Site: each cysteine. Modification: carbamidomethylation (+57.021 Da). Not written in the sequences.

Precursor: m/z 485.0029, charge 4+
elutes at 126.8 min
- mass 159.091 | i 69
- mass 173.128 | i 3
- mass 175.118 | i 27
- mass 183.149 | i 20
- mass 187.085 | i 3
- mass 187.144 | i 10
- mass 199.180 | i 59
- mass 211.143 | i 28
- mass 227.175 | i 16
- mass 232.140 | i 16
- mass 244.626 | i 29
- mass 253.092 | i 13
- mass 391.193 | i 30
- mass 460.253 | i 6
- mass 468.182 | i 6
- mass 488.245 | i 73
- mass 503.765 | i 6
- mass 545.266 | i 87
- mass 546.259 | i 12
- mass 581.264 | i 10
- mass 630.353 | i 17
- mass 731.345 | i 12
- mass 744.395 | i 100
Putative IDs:
* HDNTLSKPLISWGPSER - 0.99
Modifications: none; Chemical formula: C85H133N25O27; Matched intensity: 74%; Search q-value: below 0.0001; Order taken from the database: H1-D2, N3-T4, S6-L9, I10-S11, S15-E16
Fragment ions: 175.118 y_1 | 391.193 y_3 | 488.245 y_4 | 244.626 y_4^2+ | 545.266 y_5 | 731.345 y_6 | 253.092 b_2 | 468.182 b_4 | 581.264 b_5 | 503.765 b_9^2+ | 183.149 internal PL-28 | 199.180 internal LI-28 | 211.143 internal PL | 227.175 internal LI | 159.091 imm. W

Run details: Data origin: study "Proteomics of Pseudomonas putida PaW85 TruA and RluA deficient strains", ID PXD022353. Taxonomy: Pseudomonas putida KT2440. The peptides result from digestion with trypsin. Note that the instrument was LTQ Orbitrap XL.